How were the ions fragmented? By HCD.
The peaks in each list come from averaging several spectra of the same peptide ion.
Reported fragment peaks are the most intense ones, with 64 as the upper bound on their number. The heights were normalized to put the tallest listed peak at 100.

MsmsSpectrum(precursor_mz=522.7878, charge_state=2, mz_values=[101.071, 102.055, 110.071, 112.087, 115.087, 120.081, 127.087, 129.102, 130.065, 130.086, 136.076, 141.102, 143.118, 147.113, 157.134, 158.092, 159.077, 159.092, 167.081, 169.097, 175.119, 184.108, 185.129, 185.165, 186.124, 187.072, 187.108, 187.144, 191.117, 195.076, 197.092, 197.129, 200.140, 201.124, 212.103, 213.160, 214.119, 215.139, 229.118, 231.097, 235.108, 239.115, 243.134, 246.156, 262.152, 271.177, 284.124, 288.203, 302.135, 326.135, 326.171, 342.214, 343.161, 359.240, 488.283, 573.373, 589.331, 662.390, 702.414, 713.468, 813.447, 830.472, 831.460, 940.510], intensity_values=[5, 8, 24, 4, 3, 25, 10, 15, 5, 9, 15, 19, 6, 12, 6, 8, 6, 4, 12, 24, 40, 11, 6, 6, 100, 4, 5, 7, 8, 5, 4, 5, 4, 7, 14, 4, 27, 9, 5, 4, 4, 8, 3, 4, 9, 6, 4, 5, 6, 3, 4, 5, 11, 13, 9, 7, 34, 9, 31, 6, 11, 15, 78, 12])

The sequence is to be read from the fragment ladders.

Neutral precursor mass: 1043.561 Da, from m/z 522.7878 at charge 2+.

The y ladder begins at 19.018 (water plus a proton) and is read from the C-terminus:
y1 175.119: +156.101 = R
y2 288.203: +113.084 = L/I
y3 359.240: +71.037 = A
y4 488.283: +129.043 = E
y5 589.331: +101.048 = T
y6 702.414: +113.083 = L/I
y7 831.460: +129.046 = E
Beyond the last y ion, up to the whole peptide (MH+): 213.11 = a mass that would fit G + R, or N + V

b ions, from the N-terminus, starting at a proton (1.007):
b2 214.119: +213.112 = a mass that would fit G + R, or N + V
b3 343.161: +129.042 = E

The steps fix [213.112]ELTEALR, where a mass stands for residues that they leave open. L stands for leucine or isoleucine, which have the same mass.

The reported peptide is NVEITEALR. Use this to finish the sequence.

NV accounts for the 213.112 gap (calc. 213.111).
Its calculated mass is 1043.561 Da, and the precursor gives 1043.561.

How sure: 99%
Fragment annotation:
imm(E): 102.055
imm(R-NH3): 112.087
internal-AL-CO: 157.134
y1-NH3: 158.092
y1: 175.119
internal-AL: 185.129
a2: 186.124
internal-IT-CO: 187.144
b2-NH3: 197.092
internal-IT-H2O: 197.129
internal-VE-CO: 201.124
b2: 214.119
internal-IT: 215.139
internal-VE: 229.118
internal-TE: 231.097
internal-EI: 243.134
y2-NH3: 271.177
internal-TEA-H2O: 284.124
y2: 288.203
internal-TEA: 302.135
b3-NH3: 326.135
y3-NH3: 342.214
b3: 343.161
y3: 359.240
y4: 488.283
y5: 589.331
y6: 702.414
y7-H2O: 813.447
y7: 831.460